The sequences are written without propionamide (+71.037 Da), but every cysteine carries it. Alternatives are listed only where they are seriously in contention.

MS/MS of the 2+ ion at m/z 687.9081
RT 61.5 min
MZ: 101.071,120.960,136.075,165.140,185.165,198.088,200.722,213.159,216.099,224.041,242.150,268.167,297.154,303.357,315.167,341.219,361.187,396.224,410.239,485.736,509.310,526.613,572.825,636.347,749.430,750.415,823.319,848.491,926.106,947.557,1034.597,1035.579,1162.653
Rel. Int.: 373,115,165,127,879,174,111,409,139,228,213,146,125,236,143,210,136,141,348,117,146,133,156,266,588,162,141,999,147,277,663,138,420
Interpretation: VIQSVVLNFLSR
Est. probability: 99%
Modified residues: none
Molecular formula: C63H107N17O17
Intensity explained: 74%
Bonds covered: 6 of 11
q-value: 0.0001
Protein match: Abnormal spindle-like microcephaly-associated protein homolog (Aspm, Q8CJ27)
Residues: 1266-1277
Neutral mass: 1373.802 Da
Order taken from the database: V1-I2, N8-R12
Assignments: y5 (636.347), y6 (749.430), y7 (848.491), y8 (947.557), y9 (1034.597), y10 (1162.653), b2 (213.159), b3 (341.219), y10-H2O++ (572.825), b4-H2O (410.239), b5-H2O (509.310), a2 (185.165), int. QS-H2O (198.088), int. QS (216.099), int. IQ (242.150), int. QSV-H2O (297.154), int. QSV (315.167), Imm-Q (101.071)

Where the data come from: The sample was taken from Mus musculus. Recorded for this sample: strain: NIH-3T3; material: fibroblast cells; treatment: retroviral transduction of ARHGAP36-LAP; time: 24 hours after transduction; medium: DMEM with 10% calf serum; extract: LAP tandem affinity purification (anti-GFP and S-protein beads), on-bead digest. Proteins were proteolysed with trypsin.